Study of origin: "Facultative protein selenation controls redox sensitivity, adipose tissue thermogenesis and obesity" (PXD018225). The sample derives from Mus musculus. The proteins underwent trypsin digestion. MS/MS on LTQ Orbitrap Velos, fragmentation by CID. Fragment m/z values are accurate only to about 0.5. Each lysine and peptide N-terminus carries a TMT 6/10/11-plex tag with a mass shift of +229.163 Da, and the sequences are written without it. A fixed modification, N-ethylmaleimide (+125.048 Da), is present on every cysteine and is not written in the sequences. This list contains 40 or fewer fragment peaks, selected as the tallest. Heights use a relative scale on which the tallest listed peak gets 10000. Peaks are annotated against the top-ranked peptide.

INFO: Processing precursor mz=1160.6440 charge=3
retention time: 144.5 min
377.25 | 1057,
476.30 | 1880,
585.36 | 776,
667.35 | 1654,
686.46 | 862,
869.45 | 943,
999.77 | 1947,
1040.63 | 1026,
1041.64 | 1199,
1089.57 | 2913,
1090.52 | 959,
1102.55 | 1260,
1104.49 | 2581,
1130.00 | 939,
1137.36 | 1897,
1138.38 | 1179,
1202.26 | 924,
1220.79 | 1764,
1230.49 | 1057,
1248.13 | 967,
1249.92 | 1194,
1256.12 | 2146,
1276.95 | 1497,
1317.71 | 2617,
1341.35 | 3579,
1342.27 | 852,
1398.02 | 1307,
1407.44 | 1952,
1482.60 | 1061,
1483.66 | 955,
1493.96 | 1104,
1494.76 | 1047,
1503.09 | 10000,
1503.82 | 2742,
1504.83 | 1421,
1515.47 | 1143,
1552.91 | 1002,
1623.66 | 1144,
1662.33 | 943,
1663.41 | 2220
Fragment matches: [(667.35, "y4+"), (869.45, "y6+"), (1482.60, "y12+"), (1220.79, "y19++"), (1256.12, "y20++"), (1341.35, "y22++"), (1398.02, "y23++"), (1503.09, "y25++"), (377.25, "b1+"), (476.30, "b2+"), (686.46, "b4+"), (1040.63, "b8+"), (999.77, "b15++"), (1249.92, "b20++"), (1407.44, "b23++"), (1493.96, "y25-H2O++"), (1515.47, "b25-H2O++"), (1483.66, "y12+ M+1")]
Peptide candidates:
* FVPIIGLAMPLSGKDEENGAISDFSGK, probability 0.90
Molecular formula: C149[13C]12H258N33[15N]3O46S | Theoretical neutral mass: 3478.8990 Da | Precursor error: +3.2 ppm | Intensity explained: 53% | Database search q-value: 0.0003 | Protein: Sacsin (Sacs, Q9JLC8) | Residues: 416-442 | Taxon: Mus musculus | Order taken from the database: P3-I4, G6-L7, M9-D15, E16-A20, S22-D23, F24-K27